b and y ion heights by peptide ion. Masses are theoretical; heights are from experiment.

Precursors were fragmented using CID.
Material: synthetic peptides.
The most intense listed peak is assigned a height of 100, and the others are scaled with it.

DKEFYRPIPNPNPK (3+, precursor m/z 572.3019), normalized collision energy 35
(244.129,8.0) [b2]
(333.682,2.0) [y6^2+]
(373.172,5.0) [b3]
(420.206,2.0) [b6^2+]
(438.751,2.0) [y8^2+]
(455.261,3.0) [y4]
(468.732,2.0) [b7^2+]
(516.801,9.0) [y9^2+]
(520.240,2.0) [b4]
(525.274,4.0) [b8^2+]
(598.333,13.0) [y10^2+]
(630.822,1.0) [b10^2+]
(666.357,10.0) [y6]
(671.867,50.0) [y11^2+]
(679.349,2.0) [b11^2+]
(736.388,100.0) [y12^2+]
(876.494,3.0) [y8]
(1049.542,2.0) [b8]

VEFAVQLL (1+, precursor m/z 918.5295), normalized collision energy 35
(373.245,3.0) [y3]
(376.187,1.0) [b3]
(447.224,5.0) [b4]
(472.313,2.0) [y4]
(543.350,1.0) [y5]
(546.292,13.0) [b5]
(674.351,25.0) [b6]
(690.419,7.0) [y6]
(787.435,100.0) [b7]

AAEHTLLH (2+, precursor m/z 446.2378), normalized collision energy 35
(143.081,13.0) [b2]
(156.077,100.0) [y1]
(269.161,19.0) [y2]
(272.124,6.0) [b3]
(310.679,52.0) [y5^2+]
(312.161,1.0) [b6^2+]
(368.703,2.0) [b7^2+]
(375.201,57.0) [y6^2+]
(382.245,18.0) [y3]
(409.183,26.0) [b4]
(410.719,53.0) [y7^2+]
(483.293,51.0) [y4]
(510.231,14.0) [b5]
(620.352,52.0) [y5]
(623.315,29.0) [b6]
(736.399,97.0) [b7]
(749.394,24.0) [y6]
(820.431,2.0) [y7]

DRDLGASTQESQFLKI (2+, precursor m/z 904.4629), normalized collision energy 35
(260.197,3.0) [y2]
(272.135,2.0) [b2]
(373.281,4.0) [y3]
(387.162,9.0) [b3]
(472.725,2.0) [b9^2+]
(496.774,1.0) [y8^2+]
(500.246,6.0) [b4]
(520.349,6.0) [y4]
(537.247,3.0) [b10^2+]
(557.268,5.0) [b5]
(580.763,3.0) [b11^2+]
(626.333,1.0) [y11^2+]
(628.305,20.0) [b6]
(644.792,4.0) [b12^2+]
(648.408,2.0) [y5]
(654.843,1.0) [y12^2+]
(711.385,1.0) [y13^2+]
(715.337,11.0) [b7]
(718.326,27.0) [b13^2+]
(735.440,15.0) [y6]
(774.868,7.0) [b14^2+]
(816.385,12.0) [b8]
(838.916,15.0) [b15^2+]
(846.949,100.0) [y15^2+]
(864.483,7.0) [y7]
(944.443,17.0) [b9]
(992.541,5.0) [y8]
(1073.486,34.0) [b10]
(1093.589,5.0) [y9]
(1160.518,10.0) [b11]
(1180.621,7.0) [y10]
(1251.658,3.0) [y11]
(1288.576,25.0) [b12]
(1308.679,5.0) [y12]
(1421.763,11.0) [y13]
(1435.645,32.0) [b13]
(1536.790,3.0) [y14]
(1548.729,63.0) [b14]

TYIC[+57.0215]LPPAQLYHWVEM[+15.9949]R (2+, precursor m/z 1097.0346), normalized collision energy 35
(451.197,1.0) [y3]
(538.233,5.0) [b4]
(550.265,2.0) [y4]
(651.317,6.0) [b5]
(723.353,2.0) [y11^2+]
(736.345,8.0) [y5]
(748.370,2.0) [b6]
(771.880,35.0) [y12^2+]
(828.422,9.0) [y13^2+]
(873.404,10.0) [y6]
(908.437,7.0) [y14^2+]
(916.460,2.0) [b8]
(964.979,13.0) [y15^2+]
(1036.467,7.0) [y7]
(1044.518,4.0) [b9]
(1149.551,7.0) [y8]
(1157.602,4.0) [b10]
(1277.609,4.0) [y9]
(1320.666,5.0) [b11]
(1348.647,2.0) [y10]
(1445.699,10.0) [y11]
(1457.725,9.0) [b12]
(1542.752,100.0) [y12]
(1643.804,5.0) [b13]
(1655.836,4.0) [y13]
(1742.872,8.0) [b14]
(1815.867,2.0) [y14]
(1871.915,7.0) [b15]

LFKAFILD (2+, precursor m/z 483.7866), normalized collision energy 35
(247.129,39.0) [y2]
(261.160,33.0) [b2]
(353.710,2.0) [y6^2+]
(360.213,17.0) [y3]
(389.255,12.0) [b3]
(417.268,100.0) [b7^2+]
(427.245,3.0) [y7^2+]
(460.292,11.0) [b4]
(507.281,7.0) [y4]
(578.318,12.0) [y5]
(607.360,18.0) [b5]
(706.413,85.0) [y6]
(720.444,83.0) [b6]
(833.528,45.0) [b7]
(853.482,12.0) [y7]

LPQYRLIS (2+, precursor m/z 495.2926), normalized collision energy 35
(211.144,3.0) [b2]
(219.134,3.0) [y2]
(244.663,2.0) [y4^2+]
(329.687,3.0) [b5^2+]
(339.203,2.0) [b3]
(386.229,18.0) [b6^2+]
(390.224,6.0) [y6^2+]
(438.751,100.0) [y7^2+]
(442.771,61.0) [b7^2+]
(488.319,2.0) [y4]
(651.382,9.0) [y5]
(658.367,4.0) [b5]
(771.451,8.0) [b6]
(779.441,13.0) [y6]
(876.494,4.0) [y7]
(884.535,2.0) [b7]

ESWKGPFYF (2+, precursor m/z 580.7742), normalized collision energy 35
(166.086,23.5) [y1]
(217.082,8.8) [b2]
(294.642,2.9) [b5^2+]
(329.150,100.0) [y2]
(379.697,1.5) [y6^2+]
(403.161,2.9) [b3]
(472.737,7.4) [y7^2+]
(476.218,5.9) [y3]
(498.235,86.8) [b8^2+]
(516.253,2.9) [y8^2+]
(531.256,30.9) [b4]
(573.271,13.2) [y4]
(588.278,1.5) [b5]
(630.292,64.7) [y5]
(685.330,1.5) [b6]
(758.387,22.1) [y6]
(832.399,30.9) [b7]
(944.466,14.7) [y7]
(995.462,42.7) [b8]
(1031.499,2.9) [y8]

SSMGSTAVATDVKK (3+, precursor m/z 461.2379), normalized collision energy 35
(147.113,5.0) [y1]
(175.071,10.0) [b2]
(331.198,2.0) [y6^2+]
(374.276,2.0) [y3]
(380.732,2.0) [y7^2+]
(510.290,5.0) [y10^2+]
(538.801,47.0) [y11^2+]
(590.351,3.0) [y5]
(604.321,100.0) [y12^2+]
(618.300,1.0) [b13^2+]
(647.837,13.0) [y13^2+]
(661.388,5.0) [y6]

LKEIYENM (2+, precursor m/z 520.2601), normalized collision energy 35
(150.058,5.5) [y1]
(242.186,20.0) [b2]
(264.101,32.7) [y2]
(371.229,29.1) [b3]
(388.713,3.6) [b6^2+]
(393.144,27.3) [y3]
(445.735,23.6) [b7^2+]
(463.718,9.1) [y7^2+]
(484.313,100.0) [b4]
(556.207,90.9) [y4]
(647.376,41.8) [b5]
(669.291,5.5) [y5]
(776.419,40.0) [b6]
(798.334,34.5) [y6]
(890.462,32.7) [b7]
(926.429,1.8) [y7]

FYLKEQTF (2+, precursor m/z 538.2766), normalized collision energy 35
(166.086,7.0) [y1]
(267.134,10.0) [y2]
(311.139,47.0) [b2]
(341.184,1.0) [b5^2+]
(383.211,2.0) [y6^2+]
(395.193,1.0) [y3]
(405.213,2.0) [b6^2+]
(424.223,15.0) [b3]
(455.737,18.0) [b7^2+]
(464.742,4.0) [y7^2+]
(524.235,6.0) [y4]
(552.318,2.0) [b4]
(652.330,27.0) [y5]
(681.361,2.0) [b5]
(765.414,100.0) [y6]
(809.419,13.0) [b6]
(910.467,23.0) [b7]
(928.477,5.0) [y7]

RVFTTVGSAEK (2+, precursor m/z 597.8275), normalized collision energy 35
(246.127,6.3) [y5^2+]
(256.177,2.5) [b2]
(276.155,15.2) [y2]
(347.193,15.2) [y3]
(352.708,2.5) [b6^2+]
(381.219,6.3) [b7^2+]
(403.245,8.9) [b3]
(424.735,3.8) [b8^2+]
(434.225,12.7) [y4]
(460.253,5.1) [b9^2+]
(491.246,36.7) [y5]
(504.293,7.6) [b4]
(524.775,8.9) [b10^2+]
(590.314,13.9) [y6]
(605.341,12.7) [b5]
(691.362,8.9) [y7]
(704.409,44.3) [b6]
(761.430,25.3) [b7]
(792.410,6.3) [y8]
(848.462,32.9) [b8]
(919.500,65.8) [b9]
(939.478,10.1) [y9]
(1038.547,11.4) [y10]
(1048.542,100.0) [b10]

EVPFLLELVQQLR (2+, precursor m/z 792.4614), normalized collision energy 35
(288.203,4.0) [y2]
(416.262,11.0) [y3]
(544.320,27.0) [y4]
(586.324,4.0) [b5]
(643.389,17.0) [y5]
(678.406,100.0) [y11^2+]
(699.408,6.0) [b6]
(756.473,11.0) [y6]
(828.450,5.0) [b7]
(885.515,18.0) [y7]
(941.534,13.0) [b8]
(998.599,13.0) [y8]
(1040.603,18.0) [b9]
(1111.683,4.0) [y9]
(1168.661,7.0) [b10]
(1296.720,5.0) [b11]
(1355.805,3.0) [y11]
(1409.804,12.0) [b12]